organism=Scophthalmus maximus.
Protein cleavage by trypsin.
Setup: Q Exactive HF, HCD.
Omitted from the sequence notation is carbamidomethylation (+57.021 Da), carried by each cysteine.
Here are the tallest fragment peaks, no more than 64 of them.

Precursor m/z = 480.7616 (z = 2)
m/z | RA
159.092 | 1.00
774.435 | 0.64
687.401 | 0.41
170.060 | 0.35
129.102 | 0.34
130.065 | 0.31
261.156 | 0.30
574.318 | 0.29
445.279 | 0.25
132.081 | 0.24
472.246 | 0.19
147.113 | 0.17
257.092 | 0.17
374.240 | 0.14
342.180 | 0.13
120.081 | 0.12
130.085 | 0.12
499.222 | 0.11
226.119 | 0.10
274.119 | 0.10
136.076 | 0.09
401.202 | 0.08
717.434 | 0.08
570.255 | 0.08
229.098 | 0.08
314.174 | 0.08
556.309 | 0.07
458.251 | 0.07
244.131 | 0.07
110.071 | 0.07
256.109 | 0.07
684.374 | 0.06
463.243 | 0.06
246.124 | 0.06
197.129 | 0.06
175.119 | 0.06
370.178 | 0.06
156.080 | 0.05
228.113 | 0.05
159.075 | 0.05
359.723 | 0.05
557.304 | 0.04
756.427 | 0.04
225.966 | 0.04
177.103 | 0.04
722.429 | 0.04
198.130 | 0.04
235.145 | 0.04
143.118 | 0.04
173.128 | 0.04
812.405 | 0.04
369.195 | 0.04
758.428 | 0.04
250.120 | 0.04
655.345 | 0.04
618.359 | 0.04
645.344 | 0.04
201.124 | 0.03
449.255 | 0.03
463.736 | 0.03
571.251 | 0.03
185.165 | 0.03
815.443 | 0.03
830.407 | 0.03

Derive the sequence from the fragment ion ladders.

The precursor's neutral mass is 959.509 Da, given m/z 480.7616 and charge 2+.

y series, C-terminal end first, starting from the mass of water plus a proton (19.018):
y1 147.113: +128.095 = K
y2 261.156: +114.043 = N
y3 374.240: +113.084 = L/I
y4 445.279: +71.039 = A
y5 574.318: +129.039 = E
y6 687.401: +113.083 = L/I
y7 774.435: +87.034 = S
Delta (MH+ - last y): 186.08 = W

The peptide comes out as WSLEALNK, calculated mass 959.508 Da. Note that the steps do not separate L from I.

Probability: 99%
Ion assignments:
m/z 159.09: immonium W
m/z 774.44: y7
m/z 687.40: y6
m/z 129.10: y1-H2O
m/z 261.16: y2
m/z 574.32: y5
m/z 445.28: y4
m/z 472.25: p-NH3²⁺
m/z 147.11: y1
m/z 374.24: y3
m/z 130.09: y1-NH3
m/z 274.12: b2
m/z 401.20: internal SLEA
m/z 314.17: internal LEA
m/z 556.31: y5-H2O
m/z 244.13: y2-NH3
m/z 256.11: b2-H2O
m/z 246.12: a2
m/z 756.43: y7-H2O
m/z 173.13: internal SL-CO
m/z 369.20: b3-H2O
m/z 201.12: internal SL